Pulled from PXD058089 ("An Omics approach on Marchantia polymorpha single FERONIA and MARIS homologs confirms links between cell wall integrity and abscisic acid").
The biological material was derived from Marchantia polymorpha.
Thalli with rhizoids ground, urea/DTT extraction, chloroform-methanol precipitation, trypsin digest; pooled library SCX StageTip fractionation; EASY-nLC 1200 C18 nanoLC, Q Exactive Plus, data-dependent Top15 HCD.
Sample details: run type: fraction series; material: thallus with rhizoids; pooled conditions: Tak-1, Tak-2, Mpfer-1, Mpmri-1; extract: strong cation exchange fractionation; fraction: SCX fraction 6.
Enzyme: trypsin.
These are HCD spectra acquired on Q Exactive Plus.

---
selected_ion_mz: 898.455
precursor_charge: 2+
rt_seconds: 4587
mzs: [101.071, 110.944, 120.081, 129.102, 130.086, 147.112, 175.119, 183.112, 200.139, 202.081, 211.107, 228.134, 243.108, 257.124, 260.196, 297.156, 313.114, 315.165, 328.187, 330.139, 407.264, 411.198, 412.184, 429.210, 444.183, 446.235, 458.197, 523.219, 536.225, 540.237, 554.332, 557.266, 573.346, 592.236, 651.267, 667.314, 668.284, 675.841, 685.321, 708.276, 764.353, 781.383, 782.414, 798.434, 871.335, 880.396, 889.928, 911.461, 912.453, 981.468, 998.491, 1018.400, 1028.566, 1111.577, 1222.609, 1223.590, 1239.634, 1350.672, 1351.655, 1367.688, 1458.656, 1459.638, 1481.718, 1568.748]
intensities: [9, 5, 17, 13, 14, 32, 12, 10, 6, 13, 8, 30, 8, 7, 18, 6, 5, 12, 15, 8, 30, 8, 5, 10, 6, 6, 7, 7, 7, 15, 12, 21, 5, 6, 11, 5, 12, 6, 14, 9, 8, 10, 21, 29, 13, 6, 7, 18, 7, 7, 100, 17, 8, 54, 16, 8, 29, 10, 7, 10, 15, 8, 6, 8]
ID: LNSNQQISENNFFIK
Confidence in the match: firm, 99%
Monoisotopic mass: 1794.8901 Da | Share of listed intensity explained: 72% | Bond coverage: 12 of 14 | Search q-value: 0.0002
Ions assigned: 998.491 (y8), 1111.577 (y9), 147.112 (y1), 407.264 (y3), 228.134 (b2), 1239.634 (y10), 557.266 (b5), 782.414 (y6), 260.196 (y2), 911.461 (y7), 120.081 (Imm-F), 1222.609 (y10-NH3), 540.237 (b5-NH3), 130.086 (y1-NH3), 685.321 (b6), 129.102 (y1-H2O), 202.081 (int NS), 315.165 (b3), 554.332 (y4), 1350.672 (y11-NH3), 429.210 (b4), 1367.688 (y11), 781.383 (b7-NH3), 101.071 (Imm-Q), 243.108 (int NQ), 211.107 (b2-NH3), 330.139 (int SNQ), 411.198 (b4-H2O), 458.197 (int SNQQ), 257.124 (int QQ), 981.468 (y8-NH3), 889.928 (parent-NH3²⁺), 444.183 (int NSNQ), 200.139 (a2), 297.156 (b3-H2O), 1481.718 (y12), 675.841 (y11-NH3²⁺), 667.314 (b6-H2O), 412.184 (b4-NH3)